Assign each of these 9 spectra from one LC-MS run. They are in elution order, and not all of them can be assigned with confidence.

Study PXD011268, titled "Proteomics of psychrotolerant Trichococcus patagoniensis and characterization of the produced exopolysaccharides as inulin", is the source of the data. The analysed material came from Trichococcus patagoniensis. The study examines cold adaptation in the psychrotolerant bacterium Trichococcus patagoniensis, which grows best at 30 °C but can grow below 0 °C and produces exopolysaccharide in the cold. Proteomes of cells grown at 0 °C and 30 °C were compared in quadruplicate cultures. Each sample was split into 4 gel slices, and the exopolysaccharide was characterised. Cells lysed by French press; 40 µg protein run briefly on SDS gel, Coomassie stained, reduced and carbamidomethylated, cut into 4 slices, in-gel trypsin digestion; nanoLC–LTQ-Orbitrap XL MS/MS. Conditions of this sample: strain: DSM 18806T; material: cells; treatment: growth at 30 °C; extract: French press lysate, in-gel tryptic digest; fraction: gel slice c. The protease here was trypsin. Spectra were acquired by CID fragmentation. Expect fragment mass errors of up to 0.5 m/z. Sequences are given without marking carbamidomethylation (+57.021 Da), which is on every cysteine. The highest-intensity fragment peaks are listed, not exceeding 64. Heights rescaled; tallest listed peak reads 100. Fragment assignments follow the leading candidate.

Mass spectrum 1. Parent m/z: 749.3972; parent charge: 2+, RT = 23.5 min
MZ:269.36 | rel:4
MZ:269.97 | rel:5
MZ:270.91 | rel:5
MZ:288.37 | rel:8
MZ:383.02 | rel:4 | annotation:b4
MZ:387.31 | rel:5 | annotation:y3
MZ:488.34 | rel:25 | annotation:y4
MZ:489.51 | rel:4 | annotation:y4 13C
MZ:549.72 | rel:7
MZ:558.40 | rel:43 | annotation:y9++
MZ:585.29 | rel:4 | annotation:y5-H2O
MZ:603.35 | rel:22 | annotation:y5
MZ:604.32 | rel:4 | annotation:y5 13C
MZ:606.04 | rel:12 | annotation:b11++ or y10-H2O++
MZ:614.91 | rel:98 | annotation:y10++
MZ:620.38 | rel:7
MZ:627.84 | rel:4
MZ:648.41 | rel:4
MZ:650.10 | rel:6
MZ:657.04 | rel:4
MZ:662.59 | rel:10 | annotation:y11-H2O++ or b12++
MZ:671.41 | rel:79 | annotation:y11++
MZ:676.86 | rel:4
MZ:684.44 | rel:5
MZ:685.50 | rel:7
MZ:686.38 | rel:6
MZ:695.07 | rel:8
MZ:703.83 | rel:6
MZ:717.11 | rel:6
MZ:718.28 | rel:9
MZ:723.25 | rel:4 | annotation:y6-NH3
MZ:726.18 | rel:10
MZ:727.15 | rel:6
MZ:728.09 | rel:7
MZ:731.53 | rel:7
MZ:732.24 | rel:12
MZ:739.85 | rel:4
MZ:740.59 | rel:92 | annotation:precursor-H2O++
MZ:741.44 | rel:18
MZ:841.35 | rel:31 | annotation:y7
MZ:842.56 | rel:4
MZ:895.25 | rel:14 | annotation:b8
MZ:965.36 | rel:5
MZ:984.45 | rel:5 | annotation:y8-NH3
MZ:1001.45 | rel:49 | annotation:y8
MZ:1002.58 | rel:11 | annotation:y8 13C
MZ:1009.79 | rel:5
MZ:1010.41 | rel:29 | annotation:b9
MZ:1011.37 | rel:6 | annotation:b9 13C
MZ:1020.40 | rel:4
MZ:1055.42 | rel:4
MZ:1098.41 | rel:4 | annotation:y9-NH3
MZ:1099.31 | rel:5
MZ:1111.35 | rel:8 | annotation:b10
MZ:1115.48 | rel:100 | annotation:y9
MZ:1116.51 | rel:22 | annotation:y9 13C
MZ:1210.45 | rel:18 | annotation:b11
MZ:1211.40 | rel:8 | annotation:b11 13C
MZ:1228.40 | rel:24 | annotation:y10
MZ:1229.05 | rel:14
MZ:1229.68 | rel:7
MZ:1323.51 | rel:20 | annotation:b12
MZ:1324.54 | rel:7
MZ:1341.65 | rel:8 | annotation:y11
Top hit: GVIINCTHDTVLR (firm, 99%)
Modifications: only the fixed ones; Theoretical neutral mass: 1496.7769 Da; Precursor mass error: +1.9 ppm; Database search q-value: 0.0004; Species: Trichococcus patagoniensis

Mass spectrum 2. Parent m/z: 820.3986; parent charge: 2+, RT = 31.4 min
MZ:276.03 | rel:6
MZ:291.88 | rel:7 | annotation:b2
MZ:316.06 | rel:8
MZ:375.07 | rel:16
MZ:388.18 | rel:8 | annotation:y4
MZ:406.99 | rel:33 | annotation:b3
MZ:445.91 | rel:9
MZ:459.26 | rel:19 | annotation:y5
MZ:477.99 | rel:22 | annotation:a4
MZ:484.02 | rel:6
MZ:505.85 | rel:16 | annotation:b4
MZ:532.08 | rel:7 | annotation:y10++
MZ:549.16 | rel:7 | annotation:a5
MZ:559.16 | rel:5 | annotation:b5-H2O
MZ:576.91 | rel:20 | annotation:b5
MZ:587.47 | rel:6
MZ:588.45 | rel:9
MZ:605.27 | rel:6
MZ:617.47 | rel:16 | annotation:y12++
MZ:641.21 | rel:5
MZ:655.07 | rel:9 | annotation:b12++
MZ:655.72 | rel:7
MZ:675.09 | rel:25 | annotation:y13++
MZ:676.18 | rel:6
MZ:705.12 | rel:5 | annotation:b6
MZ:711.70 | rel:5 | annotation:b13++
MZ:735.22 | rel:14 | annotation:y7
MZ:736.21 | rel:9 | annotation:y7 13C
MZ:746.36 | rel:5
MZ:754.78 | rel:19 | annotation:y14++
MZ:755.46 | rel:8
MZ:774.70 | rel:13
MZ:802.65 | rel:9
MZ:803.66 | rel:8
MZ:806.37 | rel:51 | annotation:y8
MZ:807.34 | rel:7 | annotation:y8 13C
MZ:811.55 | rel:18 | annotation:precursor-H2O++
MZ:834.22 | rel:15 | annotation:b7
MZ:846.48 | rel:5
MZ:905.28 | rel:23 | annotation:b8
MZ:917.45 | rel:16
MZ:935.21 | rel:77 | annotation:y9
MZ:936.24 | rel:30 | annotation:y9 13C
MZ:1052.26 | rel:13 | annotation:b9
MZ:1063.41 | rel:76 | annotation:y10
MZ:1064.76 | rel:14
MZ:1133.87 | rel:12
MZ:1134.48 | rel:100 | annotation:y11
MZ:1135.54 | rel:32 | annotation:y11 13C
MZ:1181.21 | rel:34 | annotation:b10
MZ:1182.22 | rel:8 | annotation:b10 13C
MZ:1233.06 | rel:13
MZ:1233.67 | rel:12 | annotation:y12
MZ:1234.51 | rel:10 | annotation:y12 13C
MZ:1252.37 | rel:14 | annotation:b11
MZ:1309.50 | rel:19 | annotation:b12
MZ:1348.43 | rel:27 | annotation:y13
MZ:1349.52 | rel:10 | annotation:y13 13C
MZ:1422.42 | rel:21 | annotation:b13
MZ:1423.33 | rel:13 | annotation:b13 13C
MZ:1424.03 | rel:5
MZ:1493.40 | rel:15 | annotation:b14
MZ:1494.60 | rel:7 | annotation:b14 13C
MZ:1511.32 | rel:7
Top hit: MCDVAKEAFEAGLAK (firm, 99%)
Modifications: only the fixed ones; Theoretical neutral mass: 1638.7746 Da; Precursor mass error: +4.9 ppm; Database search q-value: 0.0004; Species: Trichococcus patagoniensis

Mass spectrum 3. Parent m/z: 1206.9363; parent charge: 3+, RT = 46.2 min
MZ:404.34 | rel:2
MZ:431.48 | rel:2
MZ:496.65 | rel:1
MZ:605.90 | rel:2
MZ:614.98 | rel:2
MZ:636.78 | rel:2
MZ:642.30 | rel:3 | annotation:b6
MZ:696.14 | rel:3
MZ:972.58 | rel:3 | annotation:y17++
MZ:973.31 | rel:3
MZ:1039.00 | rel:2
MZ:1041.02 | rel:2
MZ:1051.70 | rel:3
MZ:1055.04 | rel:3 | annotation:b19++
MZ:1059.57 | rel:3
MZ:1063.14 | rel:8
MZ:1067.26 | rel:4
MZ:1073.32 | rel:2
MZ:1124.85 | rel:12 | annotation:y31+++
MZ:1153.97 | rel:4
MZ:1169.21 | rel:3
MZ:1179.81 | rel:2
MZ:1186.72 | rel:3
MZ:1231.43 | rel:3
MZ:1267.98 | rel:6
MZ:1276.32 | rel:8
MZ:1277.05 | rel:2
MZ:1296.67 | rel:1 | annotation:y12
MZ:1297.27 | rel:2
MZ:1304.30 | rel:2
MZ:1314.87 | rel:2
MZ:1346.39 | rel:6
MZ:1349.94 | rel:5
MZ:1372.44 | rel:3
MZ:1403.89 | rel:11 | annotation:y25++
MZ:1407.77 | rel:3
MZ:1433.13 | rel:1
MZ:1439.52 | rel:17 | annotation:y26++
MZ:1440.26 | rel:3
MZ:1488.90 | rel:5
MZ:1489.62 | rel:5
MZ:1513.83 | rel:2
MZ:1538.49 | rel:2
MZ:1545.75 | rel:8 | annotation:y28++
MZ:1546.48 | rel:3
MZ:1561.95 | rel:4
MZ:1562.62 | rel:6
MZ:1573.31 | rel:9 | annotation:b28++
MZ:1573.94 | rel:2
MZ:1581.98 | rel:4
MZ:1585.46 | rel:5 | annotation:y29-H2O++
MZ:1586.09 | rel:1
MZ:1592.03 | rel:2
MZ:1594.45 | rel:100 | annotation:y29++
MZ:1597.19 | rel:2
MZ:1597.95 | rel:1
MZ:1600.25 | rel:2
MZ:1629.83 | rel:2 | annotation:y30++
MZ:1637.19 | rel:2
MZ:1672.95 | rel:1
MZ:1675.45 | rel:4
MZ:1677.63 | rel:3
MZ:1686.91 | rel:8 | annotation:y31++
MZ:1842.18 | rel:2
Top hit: FVNAPIVADM(+15.99)SSNILSNRYDVNDFGLIYAGAQK (firm, 99%)
Modifications: oxidation on M10; Theoretical neutral mass: 3617.7824 Da; Precursor mass error: +1.3 ppm; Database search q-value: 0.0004; Species: Trichococcus patagoniensis

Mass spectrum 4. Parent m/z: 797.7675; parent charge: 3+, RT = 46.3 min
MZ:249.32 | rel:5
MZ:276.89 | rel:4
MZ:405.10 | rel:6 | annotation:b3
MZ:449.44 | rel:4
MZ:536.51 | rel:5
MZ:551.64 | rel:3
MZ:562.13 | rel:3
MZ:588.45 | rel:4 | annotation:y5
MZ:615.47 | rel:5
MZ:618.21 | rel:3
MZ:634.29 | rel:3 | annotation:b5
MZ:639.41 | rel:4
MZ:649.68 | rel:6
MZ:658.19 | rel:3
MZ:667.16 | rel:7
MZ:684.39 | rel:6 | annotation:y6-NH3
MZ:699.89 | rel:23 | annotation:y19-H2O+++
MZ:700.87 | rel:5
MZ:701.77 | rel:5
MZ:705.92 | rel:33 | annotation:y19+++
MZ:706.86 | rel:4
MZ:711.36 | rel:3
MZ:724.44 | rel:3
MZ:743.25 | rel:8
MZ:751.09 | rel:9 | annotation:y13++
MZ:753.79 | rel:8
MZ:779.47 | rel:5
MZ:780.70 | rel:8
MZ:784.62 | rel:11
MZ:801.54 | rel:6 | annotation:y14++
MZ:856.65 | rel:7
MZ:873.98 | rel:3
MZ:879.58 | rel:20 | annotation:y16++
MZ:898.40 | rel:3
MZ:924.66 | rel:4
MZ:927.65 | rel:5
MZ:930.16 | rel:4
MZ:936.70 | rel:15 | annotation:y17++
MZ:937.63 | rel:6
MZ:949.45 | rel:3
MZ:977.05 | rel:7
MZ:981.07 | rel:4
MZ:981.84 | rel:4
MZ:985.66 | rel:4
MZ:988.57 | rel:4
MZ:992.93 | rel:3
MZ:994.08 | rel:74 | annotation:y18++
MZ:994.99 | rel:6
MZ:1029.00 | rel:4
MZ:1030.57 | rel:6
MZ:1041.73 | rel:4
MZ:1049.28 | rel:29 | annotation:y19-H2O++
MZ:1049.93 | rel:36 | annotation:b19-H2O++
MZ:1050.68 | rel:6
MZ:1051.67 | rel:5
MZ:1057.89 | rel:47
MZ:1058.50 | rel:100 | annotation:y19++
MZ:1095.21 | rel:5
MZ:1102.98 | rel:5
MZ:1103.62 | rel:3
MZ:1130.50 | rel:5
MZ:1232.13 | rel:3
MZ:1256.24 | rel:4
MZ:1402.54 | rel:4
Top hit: YLQDNGVTVEIITDEIIAEKK (good, 90%)
Modifications: none; Theoretical neutral mass: 2390.2581 Da; Precursor mass error: +9.4 ppm; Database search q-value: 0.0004; Species: Trichococcus patagoniensis

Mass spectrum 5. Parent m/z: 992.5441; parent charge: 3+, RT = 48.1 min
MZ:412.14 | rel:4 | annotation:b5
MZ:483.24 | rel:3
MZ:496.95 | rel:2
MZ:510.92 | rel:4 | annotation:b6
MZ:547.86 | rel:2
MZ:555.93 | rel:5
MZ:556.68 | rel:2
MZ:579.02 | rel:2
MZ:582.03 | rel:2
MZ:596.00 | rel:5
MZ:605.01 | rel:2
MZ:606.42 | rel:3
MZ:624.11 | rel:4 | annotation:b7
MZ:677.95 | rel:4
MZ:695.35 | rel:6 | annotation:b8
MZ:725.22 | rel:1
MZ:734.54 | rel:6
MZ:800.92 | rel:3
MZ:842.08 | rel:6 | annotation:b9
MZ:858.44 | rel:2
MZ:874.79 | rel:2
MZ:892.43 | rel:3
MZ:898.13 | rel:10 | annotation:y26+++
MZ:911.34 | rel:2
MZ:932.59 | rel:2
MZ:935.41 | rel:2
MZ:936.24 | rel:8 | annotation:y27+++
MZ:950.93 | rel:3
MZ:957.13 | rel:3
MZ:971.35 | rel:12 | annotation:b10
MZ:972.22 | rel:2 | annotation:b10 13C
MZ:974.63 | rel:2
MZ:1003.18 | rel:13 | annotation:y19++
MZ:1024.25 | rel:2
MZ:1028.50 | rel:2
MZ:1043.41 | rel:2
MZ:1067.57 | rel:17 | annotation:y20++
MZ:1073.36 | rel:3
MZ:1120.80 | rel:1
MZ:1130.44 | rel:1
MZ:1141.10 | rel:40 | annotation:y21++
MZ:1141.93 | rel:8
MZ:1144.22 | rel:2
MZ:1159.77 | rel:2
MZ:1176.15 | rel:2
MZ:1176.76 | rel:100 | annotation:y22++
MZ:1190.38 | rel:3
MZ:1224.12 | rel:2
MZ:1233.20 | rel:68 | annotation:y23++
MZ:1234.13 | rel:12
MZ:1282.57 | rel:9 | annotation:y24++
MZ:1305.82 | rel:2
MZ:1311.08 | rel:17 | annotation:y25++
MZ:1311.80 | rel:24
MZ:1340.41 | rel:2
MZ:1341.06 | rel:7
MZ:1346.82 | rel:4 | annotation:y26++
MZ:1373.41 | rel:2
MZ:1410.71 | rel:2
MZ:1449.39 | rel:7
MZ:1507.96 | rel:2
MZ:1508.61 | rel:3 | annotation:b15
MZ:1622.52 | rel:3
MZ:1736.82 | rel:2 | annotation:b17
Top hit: VAIAGVLAM(+15.99)EPEVLVLDEPTAGLDPAGRR (good, 90%)
Modifications: oxidation on M9; Theoretical neutral mass: 2974.5798 Da; Precursor mass error: +10.3 ppm; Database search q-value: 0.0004; Species: Trichococcus patagoniensis

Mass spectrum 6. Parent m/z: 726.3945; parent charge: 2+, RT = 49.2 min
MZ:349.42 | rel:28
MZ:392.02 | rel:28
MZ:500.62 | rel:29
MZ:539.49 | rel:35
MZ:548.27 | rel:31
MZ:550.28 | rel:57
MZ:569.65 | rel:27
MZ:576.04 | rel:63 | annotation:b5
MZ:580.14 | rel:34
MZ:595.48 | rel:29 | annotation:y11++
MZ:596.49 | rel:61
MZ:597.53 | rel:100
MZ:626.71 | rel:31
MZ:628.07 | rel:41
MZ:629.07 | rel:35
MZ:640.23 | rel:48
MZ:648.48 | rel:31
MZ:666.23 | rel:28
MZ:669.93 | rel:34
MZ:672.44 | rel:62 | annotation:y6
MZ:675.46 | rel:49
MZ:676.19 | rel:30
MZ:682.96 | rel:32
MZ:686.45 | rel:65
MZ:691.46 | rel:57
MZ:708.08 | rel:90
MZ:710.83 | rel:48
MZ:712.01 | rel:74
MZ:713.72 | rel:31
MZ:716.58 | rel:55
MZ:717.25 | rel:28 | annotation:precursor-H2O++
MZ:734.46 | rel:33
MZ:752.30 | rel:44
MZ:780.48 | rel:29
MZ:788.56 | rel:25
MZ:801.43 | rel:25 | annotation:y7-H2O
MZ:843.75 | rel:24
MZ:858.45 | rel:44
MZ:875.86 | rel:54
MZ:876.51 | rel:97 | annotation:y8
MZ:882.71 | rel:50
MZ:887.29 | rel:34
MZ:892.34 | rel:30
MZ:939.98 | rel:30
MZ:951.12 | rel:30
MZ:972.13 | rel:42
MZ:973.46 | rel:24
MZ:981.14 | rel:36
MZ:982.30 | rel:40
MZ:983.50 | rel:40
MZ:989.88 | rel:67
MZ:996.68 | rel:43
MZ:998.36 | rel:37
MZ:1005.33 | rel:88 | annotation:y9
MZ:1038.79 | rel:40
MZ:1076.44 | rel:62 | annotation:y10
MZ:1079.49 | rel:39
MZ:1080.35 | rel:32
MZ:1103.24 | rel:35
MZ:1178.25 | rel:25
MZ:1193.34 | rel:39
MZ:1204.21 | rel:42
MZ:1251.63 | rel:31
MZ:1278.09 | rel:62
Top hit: FDLAEGFPILTTK (firm, 99%)
Modifications: none; Theoretical neutral mass: 1450.7708 Da; Precursor mass error: +2.5 ppm; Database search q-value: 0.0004; Species: Trichococcus patagoniensis

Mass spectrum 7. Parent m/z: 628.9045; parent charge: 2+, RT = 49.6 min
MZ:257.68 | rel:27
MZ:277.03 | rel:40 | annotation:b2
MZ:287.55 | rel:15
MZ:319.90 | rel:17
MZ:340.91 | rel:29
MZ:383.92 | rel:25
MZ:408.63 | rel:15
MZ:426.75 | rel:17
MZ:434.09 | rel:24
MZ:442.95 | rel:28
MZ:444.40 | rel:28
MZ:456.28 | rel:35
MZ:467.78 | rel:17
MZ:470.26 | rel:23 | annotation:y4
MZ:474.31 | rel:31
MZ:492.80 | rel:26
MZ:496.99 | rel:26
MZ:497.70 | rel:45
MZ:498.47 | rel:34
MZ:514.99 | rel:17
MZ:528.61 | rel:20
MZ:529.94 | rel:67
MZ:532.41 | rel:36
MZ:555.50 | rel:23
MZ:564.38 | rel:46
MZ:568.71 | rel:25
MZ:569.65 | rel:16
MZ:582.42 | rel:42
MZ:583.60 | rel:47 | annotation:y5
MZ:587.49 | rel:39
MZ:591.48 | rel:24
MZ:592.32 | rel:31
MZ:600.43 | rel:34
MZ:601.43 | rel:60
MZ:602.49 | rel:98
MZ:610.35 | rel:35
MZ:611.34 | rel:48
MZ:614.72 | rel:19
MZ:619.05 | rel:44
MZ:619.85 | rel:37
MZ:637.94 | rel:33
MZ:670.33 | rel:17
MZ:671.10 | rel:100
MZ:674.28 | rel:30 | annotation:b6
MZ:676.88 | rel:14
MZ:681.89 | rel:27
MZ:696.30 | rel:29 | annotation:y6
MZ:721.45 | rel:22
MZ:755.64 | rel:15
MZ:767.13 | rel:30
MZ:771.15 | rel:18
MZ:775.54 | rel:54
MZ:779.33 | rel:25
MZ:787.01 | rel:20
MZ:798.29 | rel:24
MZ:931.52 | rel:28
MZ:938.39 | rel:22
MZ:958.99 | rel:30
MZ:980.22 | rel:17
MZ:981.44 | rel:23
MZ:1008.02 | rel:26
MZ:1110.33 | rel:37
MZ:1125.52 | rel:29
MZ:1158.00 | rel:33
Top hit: IYVNALLPLIK (good, 90%)
Modifications: none; Theoretical neutral mass: 1255.7904 Da; Precursor mass error: +3.2 ppm; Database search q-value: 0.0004; Species: Trichococcus patagoniensis

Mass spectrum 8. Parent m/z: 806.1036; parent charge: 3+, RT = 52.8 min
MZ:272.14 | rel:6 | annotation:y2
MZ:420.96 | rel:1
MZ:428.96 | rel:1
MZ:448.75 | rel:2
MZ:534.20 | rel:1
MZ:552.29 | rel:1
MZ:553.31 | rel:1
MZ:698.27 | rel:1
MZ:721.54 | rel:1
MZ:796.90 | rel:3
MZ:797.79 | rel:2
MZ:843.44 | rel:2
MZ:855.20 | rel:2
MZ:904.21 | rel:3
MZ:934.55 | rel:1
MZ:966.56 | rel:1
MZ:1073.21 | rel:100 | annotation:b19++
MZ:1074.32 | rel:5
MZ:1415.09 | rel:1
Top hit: FLGGIKDMPRIPDVMFIVDPR (tentative, 60%)

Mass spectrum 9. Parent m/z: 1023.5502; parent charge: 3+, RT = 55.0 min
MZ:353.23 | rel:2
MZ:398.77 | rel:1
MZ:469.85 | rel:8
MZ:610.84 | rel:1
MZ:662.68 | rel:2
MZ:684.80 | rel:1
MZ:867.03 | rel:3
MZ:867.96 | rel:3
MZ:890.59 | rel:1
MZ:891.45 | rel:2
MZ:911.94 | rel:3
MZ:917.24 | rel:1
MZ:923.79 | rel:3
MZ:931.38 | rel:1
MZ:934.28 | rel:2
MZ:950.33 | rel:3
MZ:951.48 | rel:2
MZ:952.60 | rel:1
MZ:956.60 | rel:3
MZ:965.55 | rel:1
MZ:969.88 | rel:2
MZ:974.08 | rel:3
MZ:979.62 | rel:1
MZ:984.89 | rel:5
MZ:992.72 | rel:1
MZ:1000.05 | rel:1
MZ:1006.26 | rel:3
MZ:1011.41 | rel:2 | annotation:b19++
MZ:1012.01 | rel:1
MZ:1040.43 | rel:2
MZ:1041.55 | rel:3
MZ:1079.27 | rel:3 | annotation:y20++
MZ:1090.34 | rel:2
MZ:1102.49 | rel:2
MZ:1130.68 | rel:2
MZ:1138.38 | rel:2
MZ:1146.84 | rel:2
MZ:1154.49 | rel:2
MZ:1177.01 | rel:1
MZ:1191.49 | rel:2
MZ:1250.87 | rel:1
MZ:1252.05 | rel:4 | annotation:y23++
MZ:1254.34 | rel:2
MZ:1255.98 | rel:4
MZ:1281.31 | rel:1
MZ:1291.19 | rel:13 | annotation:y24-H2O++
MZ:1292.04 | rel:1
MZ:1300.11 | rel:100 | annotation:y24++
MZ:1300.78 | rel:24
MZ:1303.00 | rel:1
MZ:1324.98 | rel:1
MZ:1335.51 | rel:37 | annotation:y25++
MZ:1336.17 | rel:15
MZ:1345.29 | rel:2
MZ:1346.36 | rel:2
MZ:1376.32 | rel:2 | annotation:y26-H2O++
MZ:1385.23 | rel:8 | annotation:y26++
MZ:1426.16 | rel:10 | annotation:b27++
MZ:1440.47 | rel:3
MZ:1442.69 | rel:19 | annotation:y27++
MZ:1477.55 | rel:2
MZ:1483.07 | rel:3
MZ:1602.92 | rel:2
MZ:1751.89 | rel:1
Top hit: LADVAPTMLDLLNVEKPAEMTGESLIVKA (good, 90%)
Modifications: none; Theoretical neutral mass: 3067.6185 Da; Precursor mass error: +3.3 ppm; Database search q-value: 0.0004; Species: Trichococcus patagoniensis